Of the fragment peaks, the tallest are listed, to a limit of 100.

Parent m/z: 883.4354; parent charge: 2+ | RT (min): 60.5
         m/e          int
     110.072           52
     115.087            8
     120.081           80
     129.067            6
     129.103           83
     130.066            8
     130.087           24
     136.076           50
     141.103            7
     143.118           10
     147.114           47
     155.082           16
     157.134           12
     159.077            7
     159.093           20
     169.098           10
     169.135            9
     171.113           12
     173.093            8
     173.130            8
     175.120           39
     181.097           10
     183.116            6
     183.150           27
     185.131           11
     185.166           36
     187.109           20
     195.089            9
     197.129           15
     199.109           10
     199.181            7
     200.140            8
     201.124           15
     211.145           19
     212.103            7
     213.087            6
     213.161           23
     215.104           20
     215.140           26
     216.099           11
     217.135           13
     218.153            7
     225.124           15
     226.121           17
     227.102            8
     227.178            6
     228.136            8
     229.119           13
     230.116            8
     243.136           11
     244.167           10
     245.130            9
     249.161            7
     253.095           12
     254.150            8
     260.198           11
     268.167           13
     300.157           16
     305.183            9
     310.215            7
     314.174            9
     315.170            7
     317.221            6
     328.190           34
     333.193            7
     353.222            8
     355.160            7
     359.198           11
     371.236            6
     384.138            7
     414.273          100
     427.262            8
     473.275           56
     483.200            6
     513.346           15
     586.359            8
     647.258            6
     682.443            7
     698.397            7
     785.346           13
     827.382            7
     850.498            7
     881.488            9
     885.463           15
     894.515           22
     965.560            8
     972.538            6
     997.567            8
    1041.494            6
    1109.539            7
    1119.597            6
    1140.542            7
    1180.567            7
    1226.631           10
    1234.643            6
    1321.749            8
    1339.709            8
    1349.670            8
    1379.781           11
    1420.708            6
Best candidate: FPTAN[Deamidated]DFGSEIIPASAK
Assignment confidence: 0.99
Modifications: deamidation on N5
Formula: C80H120N18O27
Calculated mass: 1764.8570 Da
Mass error: -0.4 ppm
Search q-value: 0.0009
Observed mass: 1764.856 Da
Order not shown by the fragments: F1-P2, G8-I11, P13-A14
Labelled peaks: {"y1": 147.114, "y2": 218.153, "y3": 305.183, "y5": 473.275, "y6": 586.359, "y10": 972.538, "y11": 1119.597, "y12": 1234.643, "y13": 1349.670, "y14": 1420.708, "b2": 245.130, "b6": 647.258, "y1-H2O": 129.103, "y1-NH3": 130.087, "y2-H2O": 200.140, "y2-NH3": 201.124, "y4-NH3": 359.198, "a2": 217.135, "int(ASA-H2O)": 212.103, "int(ASA)": 230.116, "imm. F": 120.081}

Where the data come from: The digestion used trypsin. Precursor fragmentation: HCD.